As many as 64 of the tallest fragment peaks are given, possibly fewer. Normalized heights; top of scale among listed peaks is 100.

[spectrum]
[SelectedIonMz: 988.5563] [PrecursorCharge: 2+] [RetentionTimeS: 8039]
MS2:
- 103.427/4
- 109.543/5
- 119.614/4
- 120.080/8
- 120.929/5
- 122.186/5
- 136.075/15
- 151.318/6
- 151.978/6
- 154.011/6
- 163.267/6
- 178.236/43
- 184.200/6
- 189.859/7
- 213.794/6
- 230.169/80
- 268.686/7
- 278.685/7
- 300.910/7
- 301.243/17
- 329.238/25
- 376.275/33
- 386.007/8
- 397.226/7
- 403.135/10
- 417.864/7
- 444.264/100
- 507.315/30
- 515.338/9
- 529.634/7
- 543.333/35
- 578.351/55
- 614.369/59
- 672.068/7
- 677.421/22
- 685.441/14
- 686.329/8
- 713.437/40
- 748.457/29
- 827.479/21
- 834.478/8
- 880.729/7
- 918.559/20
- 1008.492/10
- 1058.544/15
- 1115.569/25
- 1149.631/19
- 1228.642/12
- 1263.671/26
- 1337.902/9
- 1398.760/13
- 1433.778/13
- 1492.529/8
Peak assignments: 230.17: tag ion; 301.24: a1; 329.24: b1; 376.28: y1; 444.26: b2; 507.32: y2; 515.34: a3; 543.33: b3; 578.35: y3; 614.37: b4; 677.42: y4; 685.44: a5; 713.44: b5; 748.46: y5; 827.48: b6; 918.56: y7; 1058.54: b8; 1115.57: b9; 1149.63: y9; 1228.64: b10; 1263.67: y10; 1398.76: b12; 1433.78: y12
Sequence: (+229.16)-VDVAVNC(+57.02)AGIAVAMK(+229.16)
Certainty: very high
Alternatives: none
Calculated monoisotopic mass: 1975.1000 Da; Bond coverage: 13 of 14; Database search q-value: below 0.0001; Protein match: Ketoreductase domain-containing protein (HSD17B10, A0ABI7W894); Taxon: Felis catus; Observed mass: 1975.098 Da; Order not shown by the fragments: C7-A8

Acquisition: Organism(s): Felis catus. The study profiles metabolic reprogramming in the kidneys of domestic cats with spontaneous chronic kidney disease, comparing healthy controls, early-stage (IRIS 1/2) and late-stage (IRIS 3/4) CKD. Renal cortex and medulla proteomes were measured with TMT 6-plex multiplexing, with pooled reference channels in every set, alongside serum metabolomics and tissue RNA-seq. Conditions of this sample: material: kidney cortex. For digestion, trypsin was used. Source instrument: Orbitrap Fusion Lumos.